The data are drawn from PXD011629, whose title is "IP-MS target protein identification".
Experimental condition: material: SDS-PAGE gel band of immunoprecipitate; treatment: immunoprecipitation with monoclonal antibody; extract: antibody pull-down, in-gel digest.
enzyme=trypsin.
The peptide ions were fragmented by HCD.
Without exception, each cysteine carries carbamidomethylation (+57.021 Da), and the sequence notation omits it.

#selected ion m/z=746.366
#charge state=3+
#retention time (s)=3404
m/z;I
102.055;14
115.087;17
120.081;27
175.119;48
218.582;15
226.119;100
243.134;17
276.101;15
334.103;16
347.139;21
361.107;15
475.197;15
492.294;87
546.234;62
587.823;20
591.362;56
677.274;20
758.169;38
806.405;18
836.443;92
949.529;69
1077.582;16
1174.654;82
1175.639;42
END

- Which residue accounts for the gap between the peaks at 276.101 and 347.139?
  They sit 71.038 apart, and that matches alanine (A) (residue mass 71.037).

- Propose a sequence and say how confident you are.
  M(+15.99)QAQAMLEGSPQLNMVGLFR
Reliability: 0.99

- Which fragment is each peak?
  102.055 immonium E; 120.081 immonium F; 175.119 y1; 226.119 PQ internal; 243.134 LE internal; 276.101 b2; 347.139 b3; 475.197 b4; 492.294 y4; 546.234 b5; 587.823 y10^2; 591.362 y5; 677.274 b6; 836.443 y7; 949.529 y8; 1077.582 y9

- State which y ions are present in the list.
  y1, y4, y5, y7, y8, y9 and y10.

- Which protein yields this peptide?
  Mitochondrial adenyl nucleotide antiporter SLC25A24 (SLC25A24, Q6NUK1, Homo sapiens), residues 413 to 432.